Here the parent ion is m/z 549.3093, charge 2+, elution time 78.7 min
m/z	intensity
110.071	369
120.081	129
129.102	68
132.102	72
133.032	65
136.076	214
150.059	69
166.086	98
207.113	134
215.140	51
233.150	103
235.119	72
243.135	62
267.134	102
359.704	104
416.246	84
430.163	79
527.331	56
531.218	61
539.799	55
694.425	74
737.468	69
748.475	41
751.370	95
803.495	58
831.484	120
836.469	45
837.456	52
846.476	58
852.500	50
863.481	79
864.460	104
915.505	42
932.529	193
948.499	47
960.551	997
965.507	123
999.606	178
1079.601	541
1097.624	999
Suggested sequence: HPDRVLLTF (confident, 99%)
PTMs: none
Molecular formula: C51H80N14O13
Mass error: +1.0 ppm
Explained intensity: 43%
Bonds covered: 6 of 8
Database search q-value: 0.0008
Organism: Homo sapiens
Precursor neutral mass: 1096.604 Da
Order taken from the database: R4-L6
What each peak is: 166.086 [y1 +F]; 267.134 [y2 +T]; 748.475 [y6]; 960.551 [y8 +PD]; 235.119 [b2 +HP]; 359.704 [b6 2+]; 831.484 [b7 +L]; 416.246 [b7 2+]; 932.529 [b8 +T]; 846.476 [y7-NH3]; 915.505 [b8-NH3]; 803.495 [a7]; 215.140 [int. LT]; 694.425 [int. PDRVLL]; 110.071 [imm(H)]; 120.081 [imm(F)]

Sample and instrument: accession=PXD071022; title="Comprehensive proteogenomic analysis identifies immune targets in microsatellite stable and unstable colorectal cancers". The sample derives from Homo sapiens. Conditions of this sample: material: primary tumor tissue (rectum); clinical group: rectum adenocarcinoma; extract: HLA class I peptides (W6/32 immunoprecipitation). Enzyme: none (no digestion step). These spectra were measured on Orbitrap Ascend.